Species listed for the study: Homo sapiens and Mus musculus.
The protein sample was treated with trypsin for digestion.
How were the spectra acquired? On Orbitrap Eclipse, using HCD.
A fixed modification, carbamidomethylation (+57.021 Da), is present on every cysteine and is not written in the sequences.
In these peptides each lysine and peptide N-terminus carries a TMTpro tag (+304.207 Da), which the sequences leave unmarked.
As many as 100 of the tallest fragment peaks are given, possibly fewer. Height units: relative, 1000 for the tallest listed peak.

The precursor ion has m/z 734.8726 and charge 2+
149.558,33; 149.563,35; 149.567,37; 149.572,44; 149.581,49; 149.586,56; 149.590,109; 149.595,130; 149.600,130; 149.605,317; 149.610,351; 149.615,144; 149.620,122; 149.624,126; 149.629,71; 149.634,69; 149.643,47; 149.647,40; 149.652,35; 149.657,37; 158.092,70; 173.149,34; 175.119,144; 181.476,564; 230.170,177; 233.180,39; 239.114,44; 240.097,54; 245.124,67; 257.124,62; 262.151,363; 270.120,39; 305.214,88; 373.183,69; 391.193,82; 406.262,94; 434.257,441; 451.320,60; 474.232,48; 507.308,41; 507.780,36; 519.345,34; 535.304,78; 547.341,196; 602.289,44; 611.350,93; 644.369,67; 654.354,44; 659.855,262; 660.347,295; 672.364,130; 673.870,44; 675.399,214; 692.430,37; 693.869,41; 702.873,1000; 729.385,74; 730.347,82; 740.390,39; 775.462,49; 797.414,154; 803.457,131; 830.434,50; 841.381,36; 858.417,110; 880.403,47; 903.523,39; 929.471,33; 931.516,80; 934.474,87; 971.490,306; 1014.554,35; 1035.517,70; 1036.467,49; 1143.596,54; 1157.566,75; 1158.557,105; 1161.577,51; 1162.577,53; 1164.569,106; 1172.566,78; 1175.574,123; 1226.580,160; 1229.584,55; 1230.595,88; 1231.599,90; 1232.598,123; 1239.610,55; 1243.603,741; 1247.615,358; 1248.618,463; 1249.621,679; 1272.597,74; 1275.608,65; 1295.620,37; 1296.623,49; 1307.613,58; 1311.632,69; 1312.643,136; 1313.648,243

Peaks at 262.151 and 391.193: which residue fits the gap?
Gap: 129.042 | Match: glutamate (E) | Residue mass: 129.043

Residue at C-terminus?
That is arginine (R).

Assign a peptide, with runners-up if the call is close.
1. EIQQQM(ox)ESR [firm]

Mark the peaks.
  158.092 y1-NH3
  175.119 y1
  245.124 y2-NH3
  262.151 y2
  305.214 cleaved tag
  373.183 y3-H2O
  391.193 y3
  406.262 a1
  434.257 b1
  474.232 y4-CH4SO
  519.345 a2
  547.341 b2
  602.289 y5-CH4SO
  675.399 b3
  702.873 p-CH4SO^2
  730.347 y6-CH4SO
  775.462 a4
  803.457 b4
  903.523 a5
  931.516 b5
  971.490 y8-CH4SO
  1014.554 b6-CH4SO
  1143.596 b7-CH4SO